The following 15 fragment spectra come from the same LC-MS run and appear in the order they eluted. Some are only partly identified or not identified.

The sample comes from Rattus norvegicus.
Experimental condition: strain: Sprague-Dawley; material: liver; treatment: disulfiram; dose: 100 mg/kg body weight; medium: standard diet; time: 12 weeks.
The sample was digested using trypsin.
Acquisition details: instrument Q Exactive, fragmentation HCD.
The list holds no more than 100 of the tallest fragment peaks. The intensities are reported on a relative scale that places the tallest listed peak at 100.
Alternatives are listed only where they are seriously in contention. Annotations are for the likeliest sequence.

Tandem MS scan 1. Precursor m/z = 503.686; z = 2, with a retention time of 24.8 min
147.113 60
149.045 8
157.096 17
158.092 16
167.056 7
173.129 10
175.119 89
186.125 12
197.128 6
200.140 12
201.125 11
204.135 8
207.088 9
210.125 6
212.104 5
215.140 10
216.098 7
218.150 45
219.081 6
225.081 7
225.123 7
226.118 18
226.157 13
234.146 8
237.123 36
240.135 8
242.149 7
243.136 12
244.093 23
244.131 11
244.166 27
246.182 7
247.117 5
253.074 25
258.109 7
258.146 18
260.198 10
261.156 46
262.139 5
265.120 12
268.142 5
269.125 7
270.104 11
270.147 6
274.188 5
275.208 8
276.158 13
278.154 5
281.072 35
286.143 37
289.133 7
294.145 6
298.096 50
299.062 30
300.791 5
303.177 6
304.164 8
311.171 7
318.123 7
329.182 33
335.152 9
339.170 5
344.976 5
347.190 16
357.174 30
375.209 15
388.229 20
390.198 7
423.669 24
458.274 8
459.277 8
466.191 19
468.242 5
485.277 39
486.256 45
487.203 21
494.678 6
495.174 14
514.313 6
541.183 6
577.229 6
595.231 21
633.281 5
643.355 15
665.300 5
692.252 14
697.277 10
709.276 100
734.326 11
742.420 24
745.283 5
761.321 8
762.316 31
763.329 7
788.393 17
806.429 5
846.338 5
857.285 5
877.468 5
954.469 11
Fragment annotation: 175.119 = y1 +R, 335.152 = y2 +C[Carbamidomethyl], 466.191 = y3 +M, 595.231 = y4 +E, 709.276 = y5 +N, 846.338 = y6 +H, 423.669 = y6^2, 298.096 = b2 +C[Carbamidomethyl]H, 541.183 = b4 +NE, 158.092 = y1-NH3, 318.123 = y2-NH3, 577.229 = y4-H2O, 692.252 = y5-NH3, 270.104 = a2, 494.678 = p-H2O^2, 495.174 = p-NH3^2
Sequence: C[Carbamidomethyl]HNEMC[Carbamidomethyl]R (99%)
Backbone bonds with an ion: 6 of 6
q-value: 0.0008
Neutral mass: 1005.357 Da

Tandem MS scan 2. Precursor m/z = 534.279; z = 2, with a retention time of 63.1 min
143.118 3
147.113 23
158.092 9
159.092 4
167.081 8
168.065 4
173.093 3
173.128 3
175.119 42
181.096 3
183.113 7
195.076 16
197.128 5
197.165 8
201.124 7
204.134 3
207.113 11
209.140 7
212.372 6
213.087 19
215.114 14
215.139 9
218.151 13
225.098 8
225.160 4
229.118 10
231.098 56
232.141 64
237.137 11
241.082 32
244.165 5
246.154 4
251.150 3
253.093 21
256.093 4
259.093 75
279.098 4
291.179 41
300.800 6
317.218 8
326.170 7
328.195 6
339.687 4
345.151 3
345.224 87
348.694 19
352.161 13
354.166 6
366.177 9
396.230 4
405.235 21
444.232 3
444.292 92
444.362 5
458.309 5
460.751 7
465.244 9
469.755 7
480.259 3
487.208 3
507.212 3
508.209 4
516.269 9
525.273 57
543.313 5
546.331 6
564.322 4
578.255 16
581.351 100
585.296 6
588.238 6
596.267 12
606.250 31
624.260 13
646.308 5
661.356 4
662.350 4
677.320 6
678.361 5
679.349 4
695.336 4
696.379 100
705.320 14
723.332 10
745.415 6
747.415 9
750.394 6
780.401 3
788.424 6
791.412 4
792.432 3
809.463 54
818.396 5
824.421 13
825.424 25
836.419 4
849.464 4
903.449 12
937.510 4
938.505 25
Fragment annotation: 175.119 = y1 +R, 232.141 = y2 +G, 345.224 = y3 +I, 444.292 = y4 +V, 581.351 = y5 +H, 291.179 = y5^2, 696.379 = y6 +D, 348.694 = y6^2, 809.463 = y7 +I, 405.235 = y7^2, 938.505 = y8 +E, 469.755 = y8^2, 259.093 = b2 +EE, 487.208 = b4 +ID, 624.260 = b5 +H, 723.332 = b6 +V, 836.419 = b7 +I, 158.092 = y1-NH3, 215.114 = y2-NH3, 328.195 = y3-NH3, 564.322 = y5-NH3, 678.361 = y6-H2O, 679.349 = y6-NH3, 339.687 = y6-H2O^2, 792.432 = y7-NH3, 396.230 = y7-H2O^2, 460.751 = y8-H2O^2, 241.082 = b2-H2O, 354.166 = b3-H2O, 606.250 = b5-H2O, 705.320 = b6-H2O, 231.098 = a2, 596.267 = a5, 695.336 = a6, 525.273 = p-H2O^2, 201.124 = int ID-CO, 209.140 = int HV-CO, 225.098 = int DH-CO, 229.118 = int ID, 237.137 = int HV, 253.093 = int DH, 352.161 = int DHV, 366.177 = int IDH, 465.244 = int IDHV
Sequence: EEIDHVIGR (99%)
Backbone bonds with an ion: 8 of 8
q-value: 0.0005
Neutral mass: 1066.543 Da

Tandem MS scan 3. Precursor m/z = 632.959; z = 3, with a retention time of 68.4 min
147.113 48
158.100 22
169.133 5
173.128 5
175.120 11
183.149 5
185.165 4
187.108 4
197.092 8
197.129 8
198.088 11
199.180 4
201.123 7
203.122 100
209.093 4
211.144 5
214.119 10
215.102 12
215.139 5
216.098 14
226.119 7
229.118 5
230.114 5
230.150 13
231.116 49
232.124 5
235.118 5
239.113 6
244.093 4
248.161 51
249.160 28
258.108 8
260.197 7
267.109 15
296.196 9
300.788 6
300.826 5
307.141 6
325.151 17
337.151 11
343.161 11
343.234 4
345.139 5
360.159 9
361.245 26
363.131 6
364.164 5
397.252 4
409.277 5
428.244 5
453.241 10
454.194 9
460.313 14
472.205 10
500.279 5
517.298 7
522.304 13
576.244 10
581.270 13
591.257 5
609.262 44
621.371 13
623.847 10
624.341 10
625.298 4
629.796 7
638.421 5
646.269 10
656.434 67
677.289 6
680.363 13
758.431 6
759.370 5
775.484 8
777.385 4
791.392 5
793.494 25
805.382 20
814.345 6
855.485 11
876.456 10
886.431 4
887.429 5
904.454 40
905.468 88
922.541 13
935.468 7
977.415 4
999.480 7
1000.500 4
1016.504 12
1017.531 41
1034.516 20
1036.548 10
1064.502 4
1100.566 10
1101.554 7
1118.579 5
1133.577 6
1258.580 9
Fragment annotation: 147.113 = y1 +K, 364.164 = y3 +C[Carbamidomethyl]G, 576.244 = y5 +PD, 677.289 = y6 +T, 814.345 = y7 +H, 977.415 = y8 +Y, 581.270 = y10^2 +LA, 1258.580 = y11 +P, 629.796 = y11^2, 187.108 = y2-NH3, 249.160 = a2
Sequence: YLM[Oxidation]SQPLAYHTPDC[Carbamidomethyl]GK (75%)
Neutral mass: 1895.855 Da

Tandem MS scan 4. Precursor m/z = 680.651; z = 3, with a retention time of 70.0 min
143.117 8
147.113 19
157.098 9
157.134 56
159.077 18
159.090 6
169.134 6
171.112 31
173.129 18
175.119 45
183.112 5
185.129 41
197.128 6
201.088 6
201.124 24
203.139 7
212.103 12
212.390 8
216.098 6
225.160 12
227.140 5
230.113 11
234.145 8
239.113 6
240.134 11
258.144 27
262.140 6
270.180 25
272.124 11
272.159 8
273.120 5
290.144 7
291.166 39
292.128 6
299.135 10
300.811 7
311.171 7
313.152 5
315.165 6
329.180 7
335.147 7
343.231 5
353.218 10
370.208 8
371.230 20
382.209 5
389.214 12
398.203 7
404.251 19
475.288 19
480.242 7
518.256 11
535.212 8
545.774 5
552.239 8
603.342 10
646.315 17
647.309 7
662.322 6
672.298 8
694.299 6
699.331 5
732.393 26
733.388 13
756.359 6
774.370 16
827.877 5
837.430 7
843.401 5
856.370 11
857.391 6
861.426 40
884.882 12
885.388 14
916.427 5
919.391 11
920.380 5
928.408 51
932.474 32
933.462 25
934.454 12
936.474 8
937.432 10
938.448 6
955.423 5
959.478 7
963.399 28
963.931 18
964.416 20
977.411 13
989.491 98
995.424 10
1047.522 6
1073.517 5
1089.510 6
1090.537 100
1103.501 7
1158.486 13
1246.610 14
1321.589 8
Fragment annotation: 175.119 = y1 +R, 290.144 = y2 +D, 389.214 = y3 +V, 518.256 = y4 +E, 646.315 = y5 +Q, 774.370 = y6 +Q, 937.432 = y7 +Y, 672.298 = y11^2, 827.877 = y14^2 +PVD, 856.370 = y15^2 +G, 884.882 = y16^2 +G, 928.408 = y17^2 +S, 963.931 = y18^2 +A, 185.129 = b2 +LA, 272.159 = b3 +S, 329.180 = b4 +G, 1103.501 = b12, 273.120 = y2-NH3, 756.359 = y6-H2O, 919.391 = y17-H2O^2, 955.423 = y18-NH3^2, 311.171 = b4-H2O, 934.454 = b11-H2O, 157.134 = a2, 212.103 = int GGP, 216.098 = int ASG, 299.135 = int SGGP, 885.388 = y16^2 M+1
Sequence: LASGGPVDTGPEYQQEVDR + a sodium ion in place of a proton (+21.982 Da) (site open) (90%)
Neutral mass: 2038.931 Da

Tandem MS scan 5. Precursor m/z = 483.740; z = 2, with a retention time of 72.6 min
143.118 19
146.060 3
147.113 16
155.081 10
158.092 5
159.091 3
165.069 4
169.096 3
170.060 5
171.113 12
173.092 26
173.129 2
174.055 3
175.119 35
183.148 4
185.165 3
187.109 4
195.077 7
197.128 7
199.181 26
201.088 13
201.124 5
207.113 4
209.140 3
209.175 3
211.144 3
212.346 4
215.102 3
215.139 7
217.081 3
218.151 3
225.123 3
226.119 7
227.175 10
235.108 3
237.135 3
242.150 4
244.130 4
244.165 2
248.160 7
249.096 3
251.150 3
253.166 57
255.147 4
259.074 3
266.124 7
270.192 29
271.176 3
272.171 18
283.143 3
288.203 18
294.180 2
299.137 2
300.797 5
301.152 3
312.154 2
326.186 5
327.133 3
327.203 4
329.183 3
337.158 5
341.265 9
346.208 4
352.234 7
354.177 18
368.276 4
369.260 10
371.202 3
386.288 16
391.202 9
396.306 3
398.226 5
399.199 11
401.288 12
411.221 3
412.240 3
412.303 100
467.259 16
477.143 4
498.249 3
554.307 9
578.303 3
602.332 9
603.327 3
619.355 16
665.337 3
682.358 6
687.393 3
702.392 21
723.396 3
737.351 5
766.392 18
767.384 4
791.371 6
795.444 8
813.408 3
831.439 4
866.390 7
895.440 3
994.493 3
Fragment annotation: 175.119 = y1 +R, 288.203 = y2 +I, 401.288 = y3 +L, 619.355 = y4 +W[Dioxidation], 766.392 = y5 +M[Oxidation], 895.440 = y6 +E, 201.088 = b2 +AE, 158.092 = y1-NH3, 270.192 = y2-H2O, 271.176 = y2-NH3, 602.332 = y4-NH3, 702.392 = y5-CH4SO, 831.439 = y6-CH4SO, 173.092 = a2, 159.091 = Imm-W
Sequence: AEM[Oxidation]W[Dioxidation]LIR (90%)
Backbone bonds with an ion: 6 of 6
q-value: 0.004
Neutral mass: 965.465 Da

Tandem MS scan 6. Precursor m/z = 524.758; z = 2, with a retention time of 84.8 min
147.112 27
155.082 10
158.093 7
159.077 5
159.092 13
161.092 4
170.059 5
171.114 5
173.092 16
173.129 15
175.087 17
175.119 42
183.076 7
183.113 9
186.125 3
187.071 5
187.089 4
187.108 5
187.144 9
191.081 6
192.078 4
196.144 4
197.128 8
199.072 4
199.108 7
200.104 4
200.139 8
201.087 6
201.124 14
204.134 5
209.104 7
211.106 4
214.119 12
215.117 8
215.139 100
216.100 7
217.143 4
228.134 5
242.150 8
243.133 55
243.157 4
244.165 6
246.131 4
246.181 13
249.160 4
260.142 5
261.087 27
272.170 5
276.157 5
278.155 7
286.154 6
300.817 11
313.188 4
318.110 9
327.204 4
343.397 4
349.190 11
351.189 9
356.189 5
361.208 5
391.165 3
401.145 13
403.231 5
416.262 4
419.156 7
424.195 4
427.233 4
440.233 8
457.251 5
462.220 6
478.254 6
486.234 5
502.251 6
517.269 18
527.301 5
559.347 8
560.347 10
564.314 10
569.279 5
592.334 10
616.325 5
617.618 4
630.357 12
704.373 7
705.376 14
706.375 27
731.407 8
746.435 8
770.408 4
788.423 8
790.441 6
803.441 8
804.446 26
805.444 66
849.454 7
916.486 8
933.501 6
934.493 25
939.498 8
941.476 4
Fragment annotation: 175.119 = y1 +R, 403.231 = y3 +LD, 517.269 = y4 +N, 630.357 = y5 +L, 731.407 = y6 +T, 788.423 = y7 +G, 261.087 = b2 +YN[Ammonia-loss], 318.110 = b3 +G, 419.156 = b4 +T, 158.093 = y1-NH3, 770.408 = y7-H2O, 401.145 = b4-H2O
Sequence: YN[Ammonia-loss]GTLNLDR (70%)
Neutral mass: 1047.501 Da

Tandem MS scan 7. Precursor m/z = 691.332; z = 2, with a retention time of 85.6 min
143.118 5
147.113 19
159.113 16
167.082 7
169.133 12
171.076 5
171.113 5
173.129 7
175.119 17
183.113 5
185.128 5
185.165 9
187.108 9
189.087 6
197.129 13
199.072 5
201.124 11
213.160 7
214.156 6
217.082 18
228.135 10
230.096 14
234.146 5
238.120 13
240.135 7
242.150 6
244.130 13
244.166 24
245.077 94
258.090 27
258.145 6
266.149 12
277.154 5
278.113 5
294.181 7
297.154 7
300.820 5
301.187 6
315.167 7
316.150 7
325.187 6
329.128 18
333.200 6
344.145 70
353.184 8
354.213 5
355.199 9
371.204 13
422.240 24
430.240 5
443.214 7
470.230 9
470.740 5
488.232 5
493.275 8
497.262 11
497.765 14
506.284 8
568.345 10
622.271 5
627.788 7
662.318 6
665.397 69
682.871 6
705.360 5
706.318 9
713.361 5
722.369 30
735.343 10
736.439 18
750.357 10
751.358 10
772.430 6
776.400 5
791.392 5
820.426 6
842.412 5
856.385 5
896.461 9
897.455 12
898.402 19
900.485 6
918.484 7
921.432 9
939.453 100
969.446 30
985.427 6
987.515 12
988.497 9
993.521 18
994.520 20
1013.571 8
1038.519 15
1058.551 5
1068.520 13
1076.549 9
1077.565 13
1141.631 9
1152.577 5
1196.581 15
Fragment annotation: 147.113 = y1 +K, 234.146 = y2 +S, 371.204 = y3 +H, 713.361 = y6 +DQV, 939.453 = y8 +PE, 470.230 = y8^2, 1038.519 = y9 +V, 245.077 = b2 +DE, 344.145 = b3 +V, 443.214 = b4 +V, 217.082 = a2, 316.150 = a3, 706.318 = int PEDQVH
Sequence: DEVVPEDQVHSK (99%)
Backbone bonds with an ion: 7 of 11
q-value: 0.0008
Neutral mass: 1380.649 Da

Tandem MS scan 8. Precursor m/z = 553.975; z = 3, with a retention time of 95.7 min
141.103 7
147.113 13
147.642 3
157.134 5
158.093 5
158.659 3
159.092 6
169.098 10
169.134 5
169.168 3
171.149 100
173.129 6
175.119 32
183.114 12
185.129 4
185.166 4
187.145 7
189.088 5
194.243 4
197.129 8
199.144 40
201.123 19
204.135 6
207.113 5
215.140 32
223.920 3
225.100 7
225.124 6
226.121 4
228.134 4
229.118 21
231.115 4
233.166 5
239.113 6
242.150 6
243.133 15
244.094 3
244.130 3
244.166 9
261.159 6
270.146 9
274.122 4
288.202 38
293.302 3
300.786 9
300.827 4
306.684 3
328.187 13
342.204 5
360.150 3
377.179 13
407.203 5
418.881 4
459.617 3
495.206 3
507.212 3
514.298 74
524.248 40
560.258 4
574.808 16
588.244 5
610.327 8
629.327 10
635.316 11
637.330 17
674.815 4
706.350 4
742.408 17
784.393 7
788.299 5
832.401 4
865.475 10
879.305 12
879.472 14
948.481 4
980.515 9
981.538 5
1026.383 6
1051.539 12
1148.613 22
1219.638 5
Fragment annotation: 175.119 = y1 +R, 288.202 = y2 +L, 514.298 = y4 +PQ[Deamidated], 629.327 = y5 +D, 742.408 = y6 +L, 879.472 = y7 +H, 980.515 = y8 +T, 1051.539 = y9 +A, 1148.613 = y10 +P, 574.808 = y10^2, 1219.638 = y11 +A, 610.327 = y11^2, 199.144 = b2 +VV, 328.187 = b3 +E, 158.093 = y1-NH3, 171.149 = a2, 141.103 = int AP-CO, 157.134 = int IA-CO, 169.098 = int AP, 185.129 = int IA, 201.123 = int VE-CO, 215.140 = int EI-CO, 225.124 = int EI-H2O, 229.118 = int VE, 239.113 = int TH, 243.133 = int EI, 270.146 = int PAT, 342.204 = int VEI, 407.203 = int PATH, 635.316 = int PATHLD
Sequence: VVEIAPATHLDPQ[Deamidated]LR (98%)
Backbone bonds with an ion: 12 of 14
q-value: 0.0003
Neutral mass: 1658.903 Da

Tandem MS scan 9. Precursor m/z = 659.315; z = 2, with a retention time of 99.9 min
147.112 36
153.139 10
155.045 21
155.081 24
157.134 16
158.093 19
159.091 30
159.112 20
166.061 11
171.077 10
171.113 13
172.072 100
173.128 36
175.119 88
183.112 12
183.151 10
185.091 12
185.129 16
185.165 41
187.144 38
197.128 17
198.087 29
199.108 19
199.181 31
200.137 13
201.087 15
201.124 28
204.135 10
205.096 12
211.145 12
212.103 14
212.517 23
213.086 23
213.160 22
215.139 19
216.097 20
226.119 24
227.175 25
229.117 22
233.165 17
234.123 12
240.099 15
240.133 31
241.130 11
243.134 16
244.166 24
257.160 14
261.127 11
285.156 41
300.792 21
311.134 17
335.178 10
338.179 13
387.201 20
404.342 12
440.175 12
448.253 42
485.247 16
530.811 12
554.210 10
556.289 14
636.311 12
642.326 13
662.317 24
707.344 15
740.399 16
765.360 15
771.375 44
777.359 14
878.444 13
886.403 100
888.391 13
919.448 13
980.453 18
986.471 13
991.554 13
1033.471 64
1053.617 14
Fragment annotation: 175.119 = y1 +R, 338.179 = y2 +Y, 485.247 = y3 +F, 556.289 = y4 +A, 771.375 = y6 +SQ, 886.403 = y7 +N[Deamidated], 1033.471 = y8 +F, 172.072 = b2 +GN, 285.156 = b3 +L, 980.453 = b9, 158.093 = y1-NH3, 155.045 = b2-NH3, 257.160 = a3
Sequence: GNLFN[Deamidated]SQAFYR (99%)
Backbone bonds with an ion: 8 of 10
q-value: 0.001
Neutral mass: 1316.615 Da

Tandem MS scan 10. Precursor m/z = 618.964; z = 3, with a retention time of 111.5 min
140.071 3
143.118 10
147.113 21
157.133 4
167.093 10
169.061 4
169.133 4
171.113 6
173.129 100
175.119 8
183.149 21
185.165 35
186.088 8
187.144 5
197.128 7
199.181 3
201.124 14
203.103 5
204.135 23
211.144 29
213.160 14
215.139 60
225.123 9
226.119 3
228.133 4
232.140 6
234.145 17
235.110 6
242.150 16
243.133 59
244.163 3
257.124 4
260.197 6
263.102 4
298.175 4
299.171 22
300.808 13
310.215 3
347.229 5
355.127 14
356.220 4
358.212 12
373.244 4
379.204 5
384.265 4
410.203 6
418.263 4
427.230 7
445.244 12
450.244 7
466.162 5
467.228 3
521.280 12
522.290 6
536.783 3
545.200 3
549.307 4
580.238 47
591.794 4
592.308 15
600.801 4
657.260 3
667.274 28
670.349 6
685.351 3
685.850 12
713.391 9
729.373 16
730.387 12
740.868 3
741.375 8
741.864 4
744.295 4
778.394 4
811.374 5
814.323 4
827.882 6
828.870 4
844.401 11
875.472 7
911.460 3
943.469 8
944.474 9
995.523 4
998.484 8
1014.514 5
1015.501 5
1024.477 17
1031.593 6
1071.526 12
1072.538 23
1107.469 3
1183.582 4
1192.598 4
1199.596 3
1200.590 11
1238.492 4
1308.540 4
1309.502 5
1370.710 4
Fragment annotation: 147.113 = y1 +K, 234.145 = y2 +S, 347.229 = y3 +L, 418.263 = y4 +A, 549.307 = y5 +M, 911.460 = y8 +SFQ, 998.484 = y9 +S, 1192.598 = y10 +H[Carbamidomethyl], 827.882 = y14^2, 201.124 = b2 +SI, 811.374 = b14^2, 173.129 = a2
Sequence: SIEDFAH[Carbamidomethyl]SSFQMALSK (65%)
Neutral mass: 1853.870 Da

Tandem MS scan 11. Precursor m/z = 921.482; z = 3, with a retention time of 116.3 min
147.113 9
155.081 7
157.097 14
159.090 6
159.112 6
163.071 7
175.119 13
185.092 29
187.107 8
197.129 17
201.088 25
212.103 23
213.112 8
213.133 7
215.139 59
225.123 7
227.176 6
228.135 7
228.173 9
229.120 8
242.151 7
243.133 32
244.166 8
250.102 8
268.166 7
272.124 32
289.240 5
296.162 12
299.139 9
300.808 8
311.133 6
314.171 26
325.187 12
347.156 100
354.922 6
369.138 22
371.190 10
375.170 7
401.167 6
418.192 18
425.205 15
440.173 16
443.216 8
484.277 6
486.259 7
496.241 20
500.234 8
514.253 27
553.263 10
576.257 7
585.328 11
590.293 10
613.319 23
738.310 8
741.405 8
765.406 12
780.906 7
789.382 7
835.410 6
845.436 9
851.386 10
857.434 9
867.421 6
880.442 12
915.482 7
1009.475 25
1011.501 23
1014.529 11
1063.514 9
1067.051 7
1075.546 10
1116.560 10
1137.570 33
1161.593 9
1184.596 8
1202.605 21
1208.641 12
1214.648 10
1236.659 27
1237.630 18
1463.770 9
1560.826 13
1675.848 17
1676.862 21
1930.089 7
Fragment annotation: none made
Sequence: unknown
Neutral mass: 2761.424 Da

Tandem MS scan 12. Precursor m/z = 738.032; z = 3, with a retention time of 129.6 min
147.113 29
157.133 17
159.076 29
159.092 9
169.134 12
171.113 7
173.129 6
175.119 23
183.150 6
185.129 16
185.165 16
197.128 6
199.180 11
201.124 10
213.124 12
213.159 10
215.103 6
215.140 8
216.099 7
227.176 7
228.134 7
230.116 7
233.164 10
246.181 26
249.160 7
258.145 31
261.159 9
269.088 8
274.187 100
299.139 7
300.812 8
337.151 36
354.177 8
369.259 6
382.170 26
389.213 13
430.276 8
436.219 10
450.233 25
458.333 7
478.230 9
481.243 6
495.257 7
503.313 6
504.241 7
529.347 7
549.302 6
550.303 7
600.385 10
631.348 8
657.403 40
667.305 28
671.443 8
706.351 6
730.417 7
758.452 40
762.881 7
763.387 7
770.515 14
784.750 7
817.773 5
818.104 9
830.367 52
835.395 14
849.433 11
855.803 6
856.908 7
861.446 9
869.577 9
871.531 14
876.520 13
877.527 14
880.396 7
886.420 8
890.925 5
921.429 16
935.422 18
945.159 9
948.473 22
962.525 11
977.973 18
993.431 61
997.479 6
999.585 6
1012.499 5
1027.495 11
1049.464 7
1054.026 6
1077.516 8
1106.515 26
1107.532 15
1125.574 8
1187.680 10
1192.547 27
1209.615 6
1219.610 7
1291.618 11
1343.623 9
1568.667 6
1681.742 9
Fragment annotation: 175.119 = y1 +R, 274.187 = y2 +V, 389.213 = y3 +D, 504.241 = y4 +D, 667.305 = y5 +Y, 830.367 = y6 +Y, 993.431 = y7 +Y, 1106.515 = y8 +L, 856.908 = y13^2, 921.429 = y14^2 +E, 977.973 = y15^2 +L, 159.076 = b2 +SA, 258.145 = b3 +V, 880.396 = b8, 1054.026 = y17-H2O^2
Sequence: SAVLEDDKLLLYYYDDVR, carrying a sodium ion in place of a proton (+21.982 Da) at an undetermined site (90%)
Neutral mass: 2211.074 Da

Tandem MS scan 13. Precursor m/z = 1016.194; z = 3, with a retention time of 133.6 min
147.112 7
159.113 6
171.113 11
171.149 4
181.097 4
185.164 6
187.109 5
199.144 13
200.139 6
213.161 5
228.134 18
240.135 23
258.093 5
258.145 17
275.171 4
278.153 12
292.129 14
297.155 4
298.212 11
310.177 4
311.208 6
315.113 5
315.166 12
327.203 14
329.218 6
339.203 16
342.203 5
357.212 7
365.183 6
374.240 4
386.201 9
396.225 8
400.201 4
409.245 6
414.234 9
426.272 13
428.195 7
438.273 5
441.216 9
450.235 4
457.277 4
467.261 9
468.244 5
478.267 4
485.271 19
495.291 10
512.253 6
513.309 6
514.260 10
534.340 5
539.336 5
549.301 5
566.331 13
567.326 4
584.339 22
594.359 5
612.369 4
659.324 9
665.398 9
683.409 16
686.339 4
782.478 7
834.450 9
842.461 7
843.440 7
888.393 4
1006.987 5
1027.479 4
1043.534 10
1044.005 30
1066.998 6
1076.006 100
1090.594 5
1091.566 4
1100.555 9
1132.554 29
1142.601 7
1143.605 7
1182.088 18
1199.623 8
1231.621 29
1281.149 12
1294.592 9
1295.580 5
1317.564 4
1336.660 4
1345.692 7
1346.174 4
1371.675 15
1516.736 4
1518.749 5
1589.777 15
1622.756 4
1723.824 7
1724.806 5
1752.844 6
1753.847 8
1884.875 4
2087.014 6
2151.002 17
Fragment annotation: 147.112 = y1 +K, 365.183 = y3 +M[Oxidation]A, 478.267 = y4 +L, 549.301 = y5 +A, 834.450 = y7 +RE, 1294.592 = y11, 1622.756 = y14 +NTL, 1723.824 = y15 +T, 1027.479 = y18^2 +C[Carbamidomethyl]GI, 2151.002 = y19 +P, 1076.006 = y19^2, 1132.554 = y20^2 +I, 1182.088 = y21^2 +V, 1231.621 = y22^2 +V, 1281.149 = y23^2 +V, 171.113 = b2 +VA, 258.145 = b3 +S, 357.212 = b4 +V, 485.271 = b5 +Q, 584.339 = b6 +V, 683.409 = b7 +V, 782.478 = b8 +V, 200.139 = y2-H2O, 2087.014 = y19-CH4SO, 1044.005 = y19-CH4SO^2, 1066.998 = y19-H2O^2, 1100.555 = y20-CH4SO^2, 1199.623 = y22-CH4SO^2, 1336.660 = y24-NH3^2, 240.135 = b3-H2O, 339.203 = b4-H2O, 467.261 = b5-H2O, 468.244 = b5-NH3, 566.331 = b6-H2O, 665.398 = b7-H2O, 329.218 = a4, 457.277 = a5, 159.113 = int SV-CO, 171.149 = int VV-CO, 185.164 = int VI-CO, 187.109 = int SV, 199.144 = int VV, 213.161 = int VI, 228.134 = int VQ, 258.093 = int PC[Carbamidomethyl], 297.155 = int SVQ-H2O, 298.212 = int VVV, 315.113 = int PC[Carbamidomethyl]G, 315.166 = int SVQ, 327.203 = int VQV, 386.201 = int ASVQ, 414.234 = int SVQV, 426.272 = int VQVV, 428.195 = int IPC[Carbamidomethyl]G
Sequence: VASVQVVVIPC[Carbamidomethyl]GITNTLSEEDREALM[Oxidation]AK selected as M+1 (99%)
Backbone bonds with an ion: 17 of 27
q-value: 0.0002
Neutral mass: 3045.560 Da (M+1 peak)

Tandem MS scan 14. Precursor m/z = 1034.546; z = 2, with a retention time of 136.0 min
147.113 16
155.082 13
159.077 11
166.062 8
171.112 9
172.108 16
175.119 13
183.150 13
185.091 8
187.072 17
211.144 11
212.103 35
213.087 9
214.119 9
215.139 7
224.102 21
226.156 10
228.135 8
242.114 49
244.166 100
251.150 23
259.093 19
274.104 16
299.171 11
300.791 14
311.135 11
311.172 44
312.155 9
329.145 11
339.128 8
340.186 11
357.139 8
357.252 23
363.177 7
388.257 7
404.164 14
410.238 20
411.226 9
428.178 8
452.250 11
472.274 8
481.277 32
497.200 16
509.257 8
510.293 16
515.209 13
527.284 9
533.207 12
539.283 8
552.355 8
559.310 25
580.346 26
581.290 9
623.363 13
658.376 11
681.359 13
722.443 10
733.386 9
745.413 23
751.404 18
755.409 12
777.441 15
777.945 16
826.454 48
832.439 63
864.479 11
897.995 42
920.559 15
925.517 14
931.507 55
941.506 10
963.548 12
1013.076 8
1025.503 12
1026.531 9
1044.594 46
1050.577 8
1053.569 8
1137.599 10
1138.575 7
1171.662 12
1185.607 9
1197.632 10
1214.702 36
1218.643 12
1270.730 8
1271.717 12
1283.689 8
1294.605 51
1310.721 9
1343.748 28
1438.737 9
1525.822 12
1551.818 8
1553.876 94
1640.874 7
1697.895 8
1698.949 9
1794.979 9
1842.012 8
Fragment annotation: 147.113 = y1 +K, 244.166 = y2 +P, 357.252 = y3 +L, 472.274 = y4 +D, 559.310 = y5 +S, 658.376 = y6 +V, 745.413 = y7 +S, 832.439 = y8 +S, 931.507 = y9 +V, 1044.594 = y10 +L, 1214.702 = y11 +K[Acetyl], 1343.748 = y12 +E, 1553.876 = y14 +PL, 777.441 = y14^2, 1794.979 = y17 +PGS, 897.995 = y17^2, 941.506 = y18^2 +S, 187.072 = b2 +DA, 274.104 = b3 +S, 428.178 = b5 +PG, 515.209 = b6 +S, 226.156 = y2-H2O, 497.200 = b6-H2O, 1218.643 = b12-H2O, 159.077 = a2, 155.082 = int PG, 183.150 = int PL-CO, 185.091 = int SP, 211.144 = int PL, 224.102 = int SPG-H2O, 242.114 = int SPG, 329.145 = int SPGS, 340.186 = int PLE, 452.250 = int PGSPL, 510.293 = int PLEK[Acetyl], 581.290 = int PGSPLE, 722.443 = int PLEK[Acetyl]LV, 777.945 = y14^2 M+1
Sequence: DASPGSPLEK[Acetyl]LVSSVSDLPK (90%)
Backbone bonds with an ion: 16 of 19
Neutral mass: 2067.077 Da

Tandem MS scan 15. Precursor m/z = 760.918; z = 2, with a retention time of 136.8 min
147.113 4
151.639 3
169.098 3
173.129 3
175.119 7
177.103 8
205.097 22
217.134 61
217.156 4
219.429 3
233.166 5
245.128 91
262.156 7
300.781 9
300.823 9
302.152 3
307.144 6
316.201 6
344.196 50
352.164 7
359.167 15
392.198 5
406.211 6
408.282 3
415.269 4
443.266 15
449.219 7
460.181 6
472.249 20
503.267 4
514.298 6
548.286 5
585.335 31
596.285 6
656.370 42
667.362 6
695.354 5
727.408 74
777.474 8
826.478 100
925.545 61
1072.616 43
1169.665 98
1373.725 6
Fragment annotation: 175.119 = y1 +R, 359.167 = y3 +SD[Dehydrated], 472.249 = y4 +L, 585.335 = y5 +L, 656.370 = y6 +A, 727.408 = y7 +A, 826.478 = y8 +V, 925.545 = y9 +V, 1072.616 = y10 +F, 1169.665 = y11 +P, 205.097 = b2 +FG, 352.164 = b3 +F, 449.219 = b4 +P, 596.285 = b5 +F, 695.354 = b6 +V, 177.103 = a2, 667.362 = a6, 217.134 = int FP-CO, 245.128 = int FP, 302.152 = int GFP, 344.196 = int PFV, 392.198 = int FPF, 443.266 = int PFVV, 514.298 = int PFVVA
Sequence: FGFPFVVAALLSD[Dehydrated]R (60%); alternatively FGFPFVVAALLS[Dehydrated]DR (25%)
Neutral mass: 1519.821 Da